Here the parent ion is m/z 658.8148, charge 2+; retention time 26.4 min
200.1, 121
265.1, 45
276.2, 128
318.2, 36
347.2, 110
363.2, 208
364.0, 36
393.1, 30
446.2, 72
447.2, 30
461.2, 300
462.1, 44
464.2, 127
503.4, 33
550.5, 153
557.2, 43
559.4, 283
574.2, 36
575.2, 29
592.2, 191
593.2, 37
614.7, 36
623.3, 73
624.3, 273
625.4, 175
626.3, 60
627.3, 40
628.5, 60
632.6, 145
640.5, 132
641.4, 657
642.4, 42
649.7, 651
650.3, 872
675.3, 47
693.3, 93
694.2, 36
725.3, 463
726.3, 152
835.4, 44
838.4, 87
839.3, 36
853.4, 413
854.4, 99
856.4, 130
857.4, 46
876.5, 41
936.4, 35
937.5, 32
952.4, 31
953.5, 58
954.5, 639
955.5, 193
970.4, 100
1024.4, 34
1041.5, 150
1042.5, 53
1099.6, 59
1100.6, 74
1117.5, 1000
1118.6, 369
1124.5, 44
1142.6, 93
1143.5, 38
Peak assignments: 200.1 (b2) | 276.2 (y2) | 347.2 (y3) | 363.2 (b3) | 364.0 (b3 M+1) | 446.2 (b4-H2O) | 461.2 (y4) | 462.1 (y4 M+1) | 464.2 (b4) | 550.5 (y9-H2O^2) | 559.4 (y9^2) | 574.2 (b5-H2O) | 592.2 (b5) | 593.2 (b5 M+1) | 623.3 (y10^2) | 624.3 (y5) | 649.7 (precursor-H2O^2) | 675.3 (b6-H2O) | 693.3 (b6) | 694.2 (b6 M+1) | 725.3 (y6) | 726.3 (y6 M+1) | 835.4 (y7-H2O) | 838.4 (b7-H2O) | 853.4 (y7) | 854.4 (y7 M+1) | 856.4 (b7) | 857.4 (b7 M+1) | 936.4 (y8-H2O) | 952.4 (b8-H2O) | 953.5 (b8-NH3) | 954.5 (y8) | 955.5 (y8 M+1) | 970.4 (b8) | 1024.4 (b9-NH3) | 1041.5 (b9) | 1042.5 (b9 M+1) | 1099.6 (y9-H2O) | 1100.6 (y9-NH3) | 1117.5 (y9) | 1118.6 (y9 M+1) | 1124.5 (b10-H2O) | 1142.6 (b10) | 1143.5 (b10 M+1)
Proposed peptide: AQYTQTYNATR, high, 99%
Modifications: none | Chemical formula: C56H85N17O20 | Theoretical neutral mass: 1315.6157 Da | Backbone bonds with an ion: 10 of 10 | Organism: Escherichia coli

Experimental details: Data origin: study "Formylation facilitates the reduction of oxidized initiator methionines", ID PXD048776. Sample species: Escherichia coli. The study asks how formylation or acetylation of initiator methionines affects their oxidation and their enzymatic reduction by methionine sulfoxide reductases. These two runs appear to be in vitro assays of a formylated MobB N-terminal substrate reduced by MsrA or by MsrB. The sample: method: C18 nanoLC, Orbitrap Fusion Lumos, positive mode, DDA CID. Proteins were cut into peptides with trypsin. These are CID spectra. Fragment tolerance: 0.5 m/z.